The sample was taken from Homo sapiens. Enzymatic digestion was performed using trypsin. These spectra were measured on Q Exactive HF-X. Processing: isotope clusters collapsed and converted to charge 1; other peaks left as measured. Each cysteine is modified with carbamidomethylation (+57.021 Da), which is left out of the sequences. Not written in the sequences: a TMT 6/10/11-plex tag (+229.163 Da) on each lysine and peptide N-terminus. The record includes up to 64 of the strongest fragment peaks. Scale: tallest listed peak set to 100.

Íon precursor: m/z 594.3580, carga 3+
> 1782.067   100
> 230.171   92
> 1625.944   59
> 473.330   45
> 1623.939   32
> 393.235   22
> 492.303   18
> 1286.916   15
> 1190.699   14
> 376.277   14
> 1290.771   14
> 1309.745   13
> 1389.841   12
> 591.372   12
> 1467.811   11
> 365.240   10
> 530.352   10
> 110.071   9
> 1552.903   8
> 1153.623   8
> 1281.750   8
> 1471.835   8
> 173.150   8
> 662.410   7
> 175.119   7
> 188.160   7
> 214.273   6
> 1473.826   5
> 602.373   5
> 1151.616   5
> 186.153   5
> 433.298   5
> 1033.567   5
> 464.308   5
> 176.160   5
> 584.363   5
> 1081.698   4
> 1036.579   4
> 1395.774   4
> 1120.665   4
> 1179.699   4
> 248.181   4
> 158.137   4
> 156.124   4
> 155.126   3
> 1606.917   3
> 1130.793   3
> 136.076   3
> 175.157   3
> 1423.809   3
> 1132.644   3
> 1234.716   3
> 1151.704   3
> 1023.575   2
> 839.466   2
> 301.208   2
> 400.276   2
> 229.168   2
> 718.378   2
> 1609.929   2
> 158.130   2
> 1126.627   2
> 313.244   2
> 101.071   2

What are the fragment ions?
376.277 → y(1)
473.330 → y(2)
602.373 → y(3)
1190.699 → y(6)
393.235 → b(1)
492.303 → b(2)
591.372 → b(3)
662.410 → b(4)
1179.699 → b(6)
584.363 → y(3)-H2O
365.240 → a(1)
464.308 → a(2)
1151.704 → a(6)
718.378 → internal ACKE
136.076 → immonium Y
230.171 → cleaved tag

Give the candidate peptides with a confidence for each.
1) YVVACKEPK (prob. 99%)

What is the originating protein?
SAGA-associated factor 29 (SGF29, Q96ES7), residues 283 to 291.